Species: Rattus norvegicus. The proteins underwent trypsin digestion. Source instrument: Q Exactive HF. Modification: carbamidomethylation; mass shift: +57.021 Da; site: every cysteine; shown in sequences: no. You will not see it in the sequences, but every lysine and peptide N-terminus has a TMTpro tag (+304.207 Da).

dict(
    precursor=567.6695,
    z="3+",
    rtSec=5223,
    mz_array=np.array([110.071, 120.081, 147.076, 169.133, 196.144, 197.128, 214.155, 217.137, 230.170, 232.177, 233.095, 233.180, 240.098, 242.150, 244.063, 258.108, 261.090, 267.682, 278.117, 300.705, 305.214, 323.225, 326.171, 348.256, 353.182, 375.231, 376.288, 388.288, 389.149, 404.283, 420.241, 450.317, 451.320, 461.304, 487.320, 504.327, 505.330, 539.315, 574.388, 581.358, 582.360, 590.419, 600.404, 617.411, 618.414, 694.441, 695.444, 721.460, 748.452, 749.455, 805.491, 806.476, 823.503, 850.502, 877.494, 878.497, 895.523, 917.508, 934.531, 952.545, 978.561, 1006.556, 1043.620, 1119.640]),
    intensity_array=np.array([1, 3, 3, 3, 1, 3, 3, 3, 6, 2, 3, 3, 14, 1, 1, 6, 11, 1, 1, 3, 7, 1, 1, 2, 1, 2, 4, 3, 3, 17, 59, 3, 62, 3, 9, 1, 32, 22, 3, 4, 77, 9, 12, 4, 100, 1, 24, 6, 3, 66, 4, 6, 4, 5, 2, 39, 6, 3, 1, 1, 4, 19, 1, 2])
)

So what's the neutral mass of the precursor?
1699.987 Da, calculated as (m/z − 1.00728) × 3.

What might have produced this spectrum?
VTLMEQLMK (99%)

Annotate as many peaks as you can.
451.320 -> y1, 582.360 -> y2, 695.444 -> y3, 823.503 -> y4, 952.545 -> y5, 404.283 -> b1, 505.330 -> b2, 618.414 -> b3, 749.455 -> b4, 878.497 -> b5, 1006.556 -> b6, 1119.640 -> b7, 805.491 -> y4-H2O, 806.476 -> y4-NH3, 934.531 -> y5-H2O, 487.320 -> b2-H2O, 600.404 -> b3-H2O, 376.288 -> a1, 590.419 -> a3, 721.460 -> a4, 850.502 -> a5, 978.561 -> a6, 214.155 -> int(QL-CO), 233.095 -> int(ME-CO), 240.098 -> int(EQ-H2O), 242.150 -> int(QL), 258.108 -> int(EQ), 261.090 -> int(ME), 389.149 -> int(MEQ), 305.214 -> tag ion

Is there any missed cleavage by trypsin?
No site was missed.

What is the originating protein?
RCG40012, isoform CRA_a (Pgm2l1, A6I6M0), residues 468 to 476; number of other genes with the same peptide: 1.

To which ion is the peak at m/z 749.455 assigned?
That's b4 at m/z 749.455, in other words the first 4 residues (VTLM), charge 1+.

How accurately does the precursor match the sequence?
By calculation the m/z is 567.6693, which means an error of +0.3 ppm.